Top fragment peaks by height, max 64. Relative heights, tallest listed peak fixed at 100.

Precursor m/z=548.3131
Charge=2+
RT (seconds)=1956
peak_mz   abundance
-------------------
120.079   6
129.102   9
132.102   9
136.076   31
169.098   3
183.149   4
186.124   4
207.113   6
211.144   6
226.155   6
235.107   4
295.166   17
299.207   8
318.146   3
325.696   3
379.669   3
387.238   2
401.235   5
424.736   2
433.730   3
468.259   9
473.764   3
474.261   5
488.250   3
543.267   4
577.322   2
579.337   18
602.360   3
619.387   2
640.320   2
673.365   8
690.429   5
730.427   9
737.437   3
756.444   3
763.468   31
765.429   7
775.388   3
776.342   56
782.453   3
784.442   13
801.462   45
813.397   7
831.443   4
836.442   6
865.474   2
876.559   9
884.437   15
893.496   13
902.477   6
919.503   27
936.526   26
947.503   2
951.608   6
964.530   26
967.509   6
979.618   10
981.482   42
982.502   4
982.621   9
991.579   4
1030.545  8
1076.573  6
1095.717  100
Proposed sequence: KPKTFQAYL
Confidence in the match: likely
Runners-up: KGVYGPKAYI, unlikely
The fragments do not clearly separate these candidates.
Observed mass: 1094.612 Da
Labelled peaks, taking the likeliest candidate: imm. F (120.079) | y1+ (132.102) | imm. Y (136.076) | b2+ (226.155) | y2+ (295.166) | b7++ (401.235) | b8-H2O++ (473.764) | b8-NH3++ (474.261) | b5+ (602.360) | int PKTFQA (673.365) | b6+ (730.427) | b7-NH3+ (784.442) | b7+ (801.462) | a8+ (936.526) | b8-NH3+ (947.503) | b8+ (964.530)

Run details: The sample was sourced from Homo sapiens. Digestion protocol: none (no protease). The spectra were recorded on Q Exactive.